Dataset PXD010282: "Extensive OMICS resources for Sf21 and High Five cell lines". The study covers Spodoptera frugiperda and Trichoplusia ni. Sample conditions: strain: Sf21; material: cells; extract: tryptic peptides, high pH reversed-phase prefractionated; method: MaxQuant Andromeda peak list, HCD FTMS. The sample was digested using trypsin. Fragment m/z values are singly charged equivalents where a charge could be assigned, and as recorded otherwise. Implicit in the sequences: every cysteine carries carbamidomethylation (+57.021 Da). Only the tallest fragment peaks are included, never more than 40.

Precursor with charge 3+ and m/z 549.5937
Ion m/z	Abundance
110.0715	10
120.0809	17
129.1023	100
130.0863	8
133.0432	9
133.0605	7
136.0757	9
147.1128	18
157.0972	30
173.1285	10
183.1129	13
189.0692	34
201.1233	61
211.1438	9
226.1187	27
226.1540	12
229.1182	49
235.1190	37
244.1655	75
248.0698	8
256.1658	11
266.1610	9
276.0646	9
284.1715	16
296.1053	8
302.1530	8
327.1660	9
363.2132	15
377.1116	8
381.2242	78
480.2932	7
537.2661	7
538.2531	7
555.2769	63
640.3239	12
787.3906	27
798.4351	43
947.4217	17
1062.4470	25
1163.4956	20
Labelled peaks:
  147.1128 y(1)
  284.1715 y(2)
  381.2242 y(3)
  480.2932 y(4)
  640.3239 y(5)
  787.3906 y(6)
  947.4217 y(7)
  1062.4470 y(8)
  1163.4956 y(9)
  157.0972 b(2)
  256.1658 b(3)
  130.0863 y(1)-NH3
  266.1610 y(2)-H2O
  363.2132 y(3)-H2O
  129.1023 a(2)
  173.1285 int. VT-CO
  183.1129 int. VT-H2O
  201.1233 int. VT
  229.1182 int. VE
  235.1190 int. PH
  248.0698 int. N[Deamidated]C-CO
  276.0646 int. N[Deamidated]C
  377.1116 int. TN[Deamidated]C
  110.0715 imm. H
  120.0809 imm. F
  133.0432 imm. C(cam)
Call: GVVEVTN[Deamidated]CFCVPHK (confident, 99%)
Monoisotopic mass: 1645.7592 Da; Error: +0.0 ppm; Share of listed intensity explained: 66%; Bonds covered: 11 of 13; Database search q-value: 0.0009; Precursor neutral mass: 1645.759 Da